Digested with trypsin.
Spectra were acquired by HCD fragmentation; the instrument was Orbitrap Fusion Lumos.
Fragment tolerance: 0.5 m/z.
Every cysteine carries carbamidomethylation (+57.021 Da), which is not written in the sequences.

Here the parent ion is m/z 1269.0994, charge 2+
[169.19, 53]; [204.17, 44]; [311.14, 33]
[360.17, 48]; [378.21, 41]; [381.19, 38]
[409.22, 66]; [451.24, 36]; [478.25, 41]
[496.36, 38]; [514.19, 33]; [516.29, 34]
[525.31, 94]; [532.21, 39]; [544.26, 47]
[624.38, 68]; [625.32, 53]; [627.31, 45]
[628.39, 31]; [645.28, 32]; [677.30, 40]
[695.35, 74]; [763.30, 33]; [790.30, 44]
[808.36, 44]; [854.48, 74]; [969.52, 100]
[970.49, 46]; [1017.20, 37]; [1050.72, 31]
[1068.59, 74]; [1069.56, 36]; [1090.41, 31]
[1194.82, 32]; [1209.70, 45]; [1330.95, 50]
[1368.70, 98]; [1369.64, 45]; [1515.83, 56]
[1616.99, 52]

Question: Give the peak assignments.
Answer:
| m/z | ion |
|---|---|
| 378.21 | y4 |
| 451.24 | b4 |
| 525.31 | y5 |
| 624.38 | y6 |
| 677.30 | b6-H2O |
| 695.35 | b6 |
| 790.30 | b7-H2O |
| 808.36 | b7 |
| 854.48 | y8 |
| 969.52 | y9 |
| 970.49 | y9 iso1 |
| 1068.59 | y10 |
| 1069.56 | y10 iso1 |
| 1368.70 | y13 |
| 1369.64 | y13 iso1 |
| 1515.83 | y14 |
| 1616.99 | y15 |

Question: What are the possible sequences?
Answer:
* YTADEDLITFSNVVDTEVFGSSK, probability 0.99

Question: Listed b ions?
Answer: b4, b6 and b7.

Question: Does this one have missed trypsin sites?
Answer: Missed sites: 0.